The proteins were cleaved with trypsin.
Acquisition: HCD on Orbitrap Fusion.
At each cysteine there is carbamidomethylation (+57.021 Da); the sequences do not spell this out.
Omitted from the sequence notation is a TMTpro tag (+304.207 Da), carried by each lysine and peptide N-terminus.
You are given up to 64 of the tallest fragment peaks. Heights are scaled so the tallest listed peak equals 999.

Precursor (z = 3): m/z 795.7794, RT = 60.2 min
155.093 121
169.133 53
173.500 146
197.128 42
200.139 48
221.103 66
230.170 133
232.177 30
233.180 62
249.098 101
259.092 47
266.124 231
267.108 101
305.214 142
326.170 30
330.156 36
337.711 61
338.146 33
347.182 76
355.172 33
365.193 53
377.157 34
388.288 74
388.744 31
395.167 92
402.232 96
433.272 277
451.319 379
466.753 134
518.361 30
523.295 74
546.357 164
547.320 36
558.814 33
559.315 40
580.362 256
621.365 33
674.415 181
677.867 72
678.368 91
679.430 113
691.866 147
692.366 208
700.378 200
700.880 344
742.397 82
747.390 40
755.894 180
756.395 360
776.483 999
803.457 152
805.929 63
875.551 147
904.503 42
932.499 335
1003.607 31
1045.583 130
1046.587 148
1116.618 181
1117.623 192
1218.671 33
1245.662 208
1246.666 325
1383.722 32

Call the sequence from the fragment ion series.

Since the precursor at m/z 795.7794 has charge 3+, its neutral mass is 2384.316 Da.

y series, read from the C-terminus, starting from water plus a proton (19.018):
y1 451.319: +432.301 = K(+304.21)
y2 580.362: +129.043 = E
y3 679.430: +99.068 = V
y4 776.483: +97.053 = P
y5 875.551: +99.068 = V
y6 1003.607: +128.056 = Q
Gap from the last y ion to MH+: 1381.72 = an unassigned stretch

Beginning at a proton (1.007), read the b ions from the N-terminus:
b1 433.272: +432.265 = Q with the terminal +304.21
b2 546.357: +113.085 = L/I
b3 674.415: +128.058 = Q
b4 803.457: +129.042 = E
b5 932.499: +129.042 = E
b6 1045.583: +113.084 = L/I
b7 1116.618: +71.035 = A
b8 1245.662: +129.044 = E

Across the two ladders, b 1245.662 to the complement of y 1003.607: 137.06 = H

The match is the peptide QLQEELAEHQVPVEK. Its calculated mass is 2384.320 Da. The mass differences alone cannot distinguish L from I.

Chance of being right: 0.99
Ions assigned:
  776.483 y4
  451.319 y1
  932.499 b5
  433.272 b1
  580.362 y2
  266.124 int. HQ
  1245.662 b8
  692.366 b9 2+ 13C
  1117.623 b7 13C
  1116.618 b7
  674.415 b3
  755.894 b10 2+
  546.357 b2
  803.457 b4
  1046.587 b6 13C
  691.866 b9 2+
  875.551 y5
  305.214 whole tag
  1045.583 b6
  679.430 y3
  249.098 int. EH-H2O
  267.108 int. EH
  395.167 int. EHQ
  169.133 int. VP-CO
  365.193 int. HQV
  259.092 int. EE
  197.128 int. VP
  904.503 a5
  377.157 int. EHQ-H2O
  338.146 int. AEH
  1003.607 y6
  388.744 y4 2+
  326.170 int. PVE
  518.361 a2